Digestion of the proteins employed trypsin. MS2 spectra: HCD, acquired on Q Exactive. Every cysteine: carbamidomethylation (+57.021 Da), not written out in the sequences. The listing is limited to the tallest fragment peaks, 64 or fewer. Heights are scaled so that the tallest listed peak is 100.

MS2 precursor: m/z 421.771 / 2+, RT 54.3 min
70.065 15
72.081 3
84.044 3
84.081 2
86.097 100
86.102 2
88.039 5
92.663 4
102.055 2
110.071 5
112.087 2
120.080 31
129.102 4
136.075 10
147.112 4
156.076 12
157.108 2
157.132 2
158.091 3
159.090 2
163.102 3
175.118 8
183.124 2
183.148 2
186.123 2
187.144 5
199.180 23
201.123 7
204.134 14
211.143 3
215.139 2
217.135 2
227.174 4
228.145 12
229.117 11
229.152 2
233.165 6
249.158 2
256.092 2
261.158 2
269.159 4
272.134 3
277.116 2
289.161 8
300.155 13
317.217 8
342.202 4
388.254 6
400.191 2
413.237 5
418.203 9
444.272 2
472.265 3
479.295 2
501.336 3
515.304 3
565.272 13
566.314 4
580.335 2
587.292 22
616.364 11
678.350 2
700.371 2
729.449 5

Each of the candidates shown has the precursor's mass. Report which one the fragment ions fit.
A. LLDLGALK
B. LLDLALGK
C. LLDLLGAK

B.

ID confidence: secure, 99%
Explained peaks:
imm K-NH3 84.081
imm L/I 86.097
imm D 88.039
y1-H2O 129.102
y1 147.112
y2-H2O 186.123
a2 199.180
y2 204.134
b2 227.174
int. DLA 300.155
y3 317.217
b3 342.202
y4 388.254
int. LDLA 413.237
y5 501.336
y6 616.364
y7 729.449